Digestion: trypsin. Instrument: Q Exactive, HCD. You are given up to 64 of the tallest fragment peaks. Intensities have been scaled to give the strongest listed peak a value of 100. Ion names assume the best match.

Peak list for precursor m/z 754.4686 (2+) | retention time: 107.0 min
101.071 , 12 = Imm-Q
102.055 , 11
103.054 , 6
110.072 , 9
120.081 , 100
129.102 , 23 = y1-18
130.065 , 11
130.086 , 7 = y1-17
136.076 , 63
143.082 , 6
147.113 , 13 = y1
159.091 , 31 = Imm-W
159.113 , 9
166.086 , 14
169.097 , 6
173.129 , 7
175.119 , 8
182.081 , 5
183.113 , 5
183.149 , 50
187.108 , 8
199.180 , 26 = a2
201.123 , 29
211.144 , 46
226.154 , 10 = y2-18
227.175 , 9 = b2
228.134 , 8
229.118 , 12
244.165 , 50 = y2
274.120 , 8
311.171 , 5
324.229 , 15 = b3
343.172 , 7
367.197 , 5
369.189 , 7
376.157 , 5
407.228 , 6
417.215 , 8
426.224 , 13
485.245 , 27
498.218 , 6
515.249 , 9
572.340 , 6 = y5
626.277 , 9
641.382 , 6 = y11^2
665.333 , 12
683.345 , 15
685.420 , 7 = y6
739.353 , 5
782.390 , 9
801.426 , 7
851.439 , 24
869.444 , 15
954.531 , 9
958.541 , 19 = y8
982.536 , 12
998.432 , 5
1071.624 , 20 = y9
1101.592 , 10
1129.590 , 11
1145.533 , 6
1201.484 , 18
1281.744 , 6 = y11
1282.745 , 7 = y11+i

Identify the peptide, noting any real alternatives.
1. LIPLLSWIQSLPK: 0.99